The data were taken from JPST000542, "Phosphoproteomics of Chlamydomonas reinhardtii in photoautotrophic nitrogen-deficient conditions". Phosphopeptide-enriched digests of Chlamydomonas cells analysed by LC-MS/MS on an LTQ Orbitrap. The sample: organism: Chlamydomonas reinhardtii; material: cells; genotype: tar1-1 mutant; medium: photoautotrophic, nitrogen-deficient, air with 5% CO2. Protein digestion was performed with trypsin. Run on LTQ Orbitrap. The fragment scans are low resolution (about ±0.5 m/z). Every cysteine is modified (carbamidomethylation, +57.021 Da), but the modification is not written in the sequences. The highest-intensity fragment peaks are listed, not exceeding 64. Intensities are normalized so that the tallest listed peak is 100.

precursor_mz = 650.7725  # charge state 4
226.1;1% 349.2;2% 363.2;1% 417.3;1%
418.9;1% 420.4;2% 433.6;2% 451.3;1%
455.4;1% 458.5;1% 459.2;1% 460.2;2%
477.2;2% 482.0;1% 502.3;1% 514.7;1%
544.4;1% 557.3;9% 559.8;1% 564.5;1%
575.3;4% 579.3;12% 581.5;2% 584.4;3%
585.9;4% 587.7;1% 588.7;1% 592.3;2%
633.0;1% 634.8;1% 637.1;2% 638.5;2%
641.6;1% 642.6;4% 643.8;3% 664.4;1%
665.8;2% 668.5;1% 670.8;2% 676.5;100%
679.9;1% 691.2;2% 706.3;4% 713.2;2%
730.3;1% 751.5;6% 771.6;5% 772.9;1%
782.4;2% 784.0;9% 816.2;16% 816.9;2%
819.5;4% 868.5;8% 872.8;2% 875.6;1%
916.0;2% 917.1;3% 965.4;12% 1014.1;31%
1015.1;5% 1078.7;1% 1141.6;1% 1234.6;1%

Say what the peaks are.
  868.5 y14^2
  917.1 y15^2
  965.4 y16^2
  1014.1 y17^2
  676.5 y17^3
  816.2 y21^3
  349.2 b4
  819.5 y14-H3PO4^2
  557.3 b6-NH3
  784.0 y20^3 or y12^2

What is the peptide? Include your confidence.
GPPPPQPPPPAEDS[Phospho]DRDS[Phospho]GEIRE
Reliability: 95%
Competing matches: n/a